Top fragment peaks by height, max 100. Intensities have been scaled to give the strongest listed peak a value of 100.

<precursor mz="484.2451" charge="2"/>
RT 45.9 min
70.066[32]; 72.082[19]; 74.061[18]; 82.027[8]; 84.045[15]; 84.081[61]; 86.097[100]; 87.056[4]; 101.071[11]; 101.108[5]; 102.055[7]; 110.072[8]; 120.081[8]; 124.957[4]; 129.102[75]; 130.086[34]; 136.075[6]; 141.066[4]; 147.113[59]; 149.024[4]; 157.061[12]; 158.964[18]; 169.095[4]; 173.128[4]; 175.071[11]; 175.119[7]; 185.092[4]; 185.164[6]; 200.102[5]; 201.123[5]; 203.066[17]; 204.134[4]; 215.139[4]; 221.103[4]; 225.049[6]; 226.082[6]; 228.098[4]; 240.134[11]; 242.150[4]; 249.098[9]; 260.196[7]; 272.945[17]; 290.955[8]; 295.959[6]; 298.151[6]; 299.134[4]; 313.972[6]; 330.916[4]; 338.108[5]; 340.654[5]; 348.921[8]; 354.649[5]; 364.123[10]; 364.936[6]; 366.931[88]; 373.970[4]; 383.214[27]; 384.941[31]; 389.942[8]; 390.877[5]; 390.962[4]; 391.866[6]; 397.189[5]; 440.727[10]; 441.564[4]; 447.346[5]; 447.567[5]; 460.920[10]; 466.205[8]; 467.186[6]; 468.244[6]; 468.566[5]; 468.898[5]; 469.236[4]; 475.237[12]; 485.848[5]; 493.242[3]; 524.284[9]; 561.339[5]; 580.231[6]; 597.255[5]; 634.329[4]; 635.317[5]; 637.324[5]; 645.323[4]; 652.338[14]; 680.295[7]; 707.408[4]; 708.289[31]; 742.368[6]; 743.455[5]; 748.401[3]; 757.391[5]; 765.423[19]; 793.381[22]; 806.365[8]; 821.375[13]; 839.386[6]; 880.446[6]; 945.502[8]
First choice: unidentified
Precursor neutral mass: 966.476 Da

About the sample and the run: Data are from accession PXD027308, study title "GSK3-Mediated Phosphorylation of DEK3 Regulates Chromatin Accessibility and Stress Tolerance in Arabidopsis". The sample was sourced from Arabidopsis thaliana. Sample details: material: seedling nuclei; time: 10 days old; genotype: DEK3 T313D-GFP (phospho-mimic); treatment: GFP immunoprecipitation; extract: anti-GFP pull-down of cross-linked nuclear extract. Proteins were cut into peptides with trypsin. The spectra come from Q Exactive, and fragmentation was by HCD.